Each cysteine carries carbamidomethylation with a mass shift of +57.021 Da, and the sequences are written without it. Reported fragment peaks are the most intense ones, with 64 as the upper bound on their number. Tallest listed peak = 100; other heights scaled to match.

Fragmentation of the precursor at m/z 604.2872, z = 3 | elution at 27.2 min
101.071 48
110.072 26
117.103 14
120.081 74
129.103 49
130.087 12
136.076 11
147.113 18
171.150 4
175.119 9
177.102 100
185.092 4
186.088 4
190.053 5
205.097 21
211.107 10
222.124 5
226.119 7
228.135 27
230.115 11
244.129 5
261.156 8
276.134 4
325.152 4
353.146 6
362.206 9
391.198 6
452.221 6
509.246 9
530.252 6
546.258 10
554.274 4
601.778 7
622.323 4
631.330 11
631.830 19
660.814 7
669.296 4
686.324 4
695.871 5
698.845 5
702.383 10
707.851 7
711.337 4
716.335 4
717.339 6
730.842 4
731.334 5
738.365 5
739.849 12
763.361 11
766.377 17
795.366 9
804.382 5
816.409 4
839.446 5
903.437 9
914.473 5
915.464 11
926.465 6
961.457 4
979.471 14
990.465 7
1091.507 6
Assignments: y1 147.113, y2 261.156, y3 362.206, y5 622.323, y7 766.377, y8 903.437, y8++ 452.221, y9 990.465, y10 1091.507, y10++ 546.258, y12++ 660.814, y13++ 711.337, y14++ 739.849, b2 205.097, y1-H2O 129.103, y1-NH3 130.087, y2-NH3 244.129, y7-CH4SO 702.383, y9-CH4SO 926.465, y11-NH3++ 601.778, y14-CH4SO++ 707.851, y14-H2O++ 730.842, y14-NH3++ 731.334, y15-NH3++ 795.366, a2 177.102, int QG 186.088, int TQ 230.115, int FQ 276.134, imm. Q 101.071, imm. H 110.072, imm. F 120.081
Best hit: GFQGTTQTSHGSLM(+15.99)TNK
Probability correct: 0.99
Mods: oxidation on M14; Formula: C74H119N23O28S; Calculated mass: 1809.8316 Da; Precursor mass error: +4.5 ppm; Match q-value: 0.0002; Source protein: Terminal nucleotidyltransferase 4B (TENT4B, Q8NDF8); Protein positions: 527-543; Observed mass: 1809.840 Da; Order not fixed by the main ion series: G1-F2, T6-Q7, G11-S12, L13-M14

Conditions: The specimen is from Homo sapiens. Conditions of this sample: strain: VCaP; material: prostate cancer cell line. Protein digestion was performed with trypsin. Measured on Q Exactive Plus (HCD).